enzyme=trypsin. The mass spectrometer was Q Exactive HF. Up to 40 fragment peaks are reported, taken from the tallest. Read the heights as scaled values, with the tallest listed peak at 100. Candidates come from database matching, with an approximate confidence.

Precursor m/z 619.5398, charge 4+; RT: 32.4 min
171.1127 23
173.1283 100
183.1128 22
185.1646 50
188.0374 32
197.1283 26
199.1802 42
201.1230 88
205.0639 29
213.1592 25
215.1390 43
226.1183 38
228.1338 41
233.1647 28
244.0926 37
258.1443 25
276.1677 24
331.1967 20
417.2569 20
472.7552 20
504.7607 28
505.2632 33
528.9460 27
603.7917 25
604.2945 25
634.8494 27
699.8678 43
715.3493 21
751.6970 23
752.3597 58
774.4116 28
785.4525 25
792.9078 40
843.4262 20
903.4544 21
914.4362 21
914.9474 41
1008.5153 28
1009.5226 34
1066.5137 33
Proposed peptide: GM(ox)QDTVEDFKNKYEDEINKR (good, 90%)
Modifications: oxidation on M2; Formula: C104H163N29O39S; Calculated mass: 2474.1384 Da; Precursor mass error: -3.3 ppm; Explained intensity: 11%; Bonds covered: 6 of 19; Precursor neutral mass: 2474.130 Da
Ions assigned: 205.0639 -> b2; 417.2569 -> y3; 774.4116 -> y6; 903.4544 -> y7; 914.4362 -> y14^2; 1066.5137 -> y8